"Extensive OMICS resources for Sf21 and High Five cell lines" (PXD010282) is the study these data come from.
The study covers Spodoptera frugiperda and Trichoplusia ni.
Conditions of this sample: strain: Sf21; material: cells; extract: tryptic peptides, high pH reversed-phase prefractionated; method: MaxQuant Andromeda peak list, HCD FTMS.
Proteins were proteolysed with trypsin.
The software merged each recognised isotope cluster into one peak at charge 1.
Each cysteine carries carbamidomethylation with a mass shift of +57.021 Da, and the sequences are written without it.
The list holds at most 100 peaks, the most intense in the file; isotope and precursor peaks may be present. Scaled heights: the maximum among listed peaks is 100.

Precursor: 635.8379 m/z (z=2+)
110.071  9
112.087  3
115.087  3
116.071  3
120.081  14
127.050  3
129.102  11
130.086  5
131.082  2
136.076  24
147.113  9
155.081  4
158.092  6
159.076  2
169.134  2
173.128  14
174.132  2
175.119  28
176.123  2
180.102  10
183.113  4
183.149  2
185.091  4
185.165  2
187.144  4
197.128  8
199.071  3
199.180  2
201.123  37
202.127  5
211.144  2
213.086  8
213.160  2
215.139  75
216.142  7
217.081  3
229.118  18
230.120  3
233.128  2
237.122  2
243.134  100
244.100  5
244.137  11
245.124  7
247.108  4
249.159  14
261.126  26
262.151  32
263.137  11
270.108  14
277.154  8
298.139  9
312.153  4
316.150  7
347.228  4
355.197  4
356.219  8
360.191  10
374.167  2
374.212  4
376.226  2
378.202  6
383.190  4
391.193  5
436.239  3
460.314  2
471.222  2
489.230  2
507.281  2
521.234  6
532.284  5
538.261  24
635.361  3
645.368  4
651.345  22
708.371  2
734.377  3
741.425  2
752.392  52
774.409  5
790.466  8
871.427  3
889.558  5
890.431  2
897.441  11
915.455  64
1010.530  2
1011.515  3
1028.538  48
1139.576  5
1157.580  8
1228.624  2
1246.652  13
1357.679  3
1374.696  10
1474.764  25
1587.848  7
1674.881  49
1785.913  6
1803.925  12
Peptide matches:
  LEIYTIFESR | firm
Chemical formula: C59H91N13O18 | Calculated mass: 1269.6605 Da | Bonds covered: 9 of 9 | Order not fixed by the main ion series: none
Peak identities:
112.087,immonium R-NH3
120.081,immonium F
136.076,immonium Y
158.092,y1-NH3
175.119,y1
176.123,y1 13C
199.071,int ES-H2O
215.139,a2
216.142,a2 13C
217.081,int ES
243.134,b2
244.137,b2 13C
245.124,y2-NH3
249.159,int IY-CO
262.151,y2
277.154,int IY
356.219,b3
360.191,int IYT-H2O
374.167,y3-NH3
378.202,int IYT
391.193,y3
521.234,y4-NH3
538.261,y4
651.345,y5
734.377,y6-H2O
752.392,y6
897.441,y7-H2O
915.455,y7
1010.530,y8-H2O
1011.515,y8-NH3
1028.538,y8
1139.576,y9-H2O
1157.580,y9